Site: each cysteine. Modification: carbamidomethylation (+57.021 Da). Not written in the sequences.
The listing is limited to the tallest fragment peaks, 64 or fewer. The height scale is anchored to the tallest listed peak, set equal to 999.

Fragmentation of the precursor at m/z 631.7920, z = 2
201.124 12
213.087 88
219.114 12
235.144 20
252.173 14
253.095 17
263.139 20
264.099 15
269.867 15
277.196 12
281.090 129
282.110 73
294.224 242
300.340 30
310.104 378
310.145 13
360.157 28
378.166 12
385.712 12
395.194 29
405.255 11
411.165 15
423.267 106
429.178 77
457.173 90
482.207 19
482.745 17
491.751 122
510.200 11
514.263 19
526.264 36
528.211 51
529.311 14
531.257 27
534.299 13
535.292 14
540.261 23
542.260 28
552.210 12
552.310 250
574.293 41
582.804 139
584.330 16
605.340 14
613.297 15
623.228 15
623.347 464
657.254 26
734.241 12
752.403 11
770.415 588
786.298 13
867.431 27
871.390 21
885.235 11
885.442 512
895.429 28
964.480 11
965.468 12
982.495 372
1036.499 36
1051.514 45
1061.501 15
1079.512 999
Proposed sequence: LS[Phospho]PDFAEELR[Label:13C(6)] - high
Mods: phosphorylation on S2 and a heavy SILAC label on R10
Theoretical neutral mass: 1261.5687 Da
Cleavages seen: 7 of 9
Precursor neutral mass: 1261.569 Da
Annotation:
201.124 12 unassigned
213.087 88 int(PD)
219.114 12 int(FA)
235.144 20 unassigned
252.173 14 unassigned
253.095 17 a(2)
263.139 20 unassigned
264.099 15 unassigned
269.867 15 unassigned
277.196 12 y(2)-NH3
281.090 129 b(2)
282.110 73 unassigned
294.224 242 y(2)
300.340 30 unassigned
310.104 378 unassigned
310.145 13 unassigned
360.157 28 int(PDF)
378.166 12 unassigned
385.712 12 y(6)++
395.194 29 b(4)-H3PO4
405.255 11 y(3)-H2O
411.165 15 unassigned
423.267 106 y(3)
429.178 77 unassigned
457.173 90 unassigned
482.207 19 unassigned
482.745 17 y(8)-H2O++
491.751 122 y(8)++
510.200 11 unassigned
514.263 19 unassigned
526.264 36 y(9)-H3PO4++
528.211 51 unassigned
529.311 14 unassigned
531.257 27 unassigned
534.299 13 y(4)-H2O
535.292 14 unassigned
540.261 23 unassigned
542.260 28 b(5)-H3PO4
552.210 12 unassigned
552.310 250 y(4)
574.293 41 unassigned
582.804 139 precursor-H3PO4++
584.330 16 unassigned
605.340 14 y(5)-H2O
613.297 15 b(6)-H3PO4
623.228 15 unassigned
623.347 464 y(5)
657.254 26 unassigned
734.241 12 unassigned
752.403 11 y(6)-H2O
770.415 588 y(6)
786.298 13 unassigned
867.431 27 y(7)-H2O
871.390 21 b(8)-H3PO4
885.235 11 unassigned
885.442 512 y(7)
895.429 28 unassigned
964.480 11 y(8)-H2O
965.468 12 y(8)-NH3
982.495 372 y(8)
1036.499 36 unassigned
1051.514 45 y(9)-H3PO4
1061.501 15 unassigned
1079.512 999 unassigned

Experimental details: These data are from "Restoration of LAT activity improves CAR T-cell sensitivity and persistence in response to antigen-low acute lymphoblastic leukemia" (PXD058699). The analysed material came from Homo sapiens. Sample conditions: strain: Jurkat (CD22BBz CAR clone) co-incubated with NALM6; material: cells; time: 15 min co-incubation; extract: phosphopeptides (TiO2 and Fe-NTA enrichment); fraction: high pH fraction 6. Enzyme used for proteolysis: trypsin. Fragment spectra were generated by HCD and measured on Q Exactive HF-X.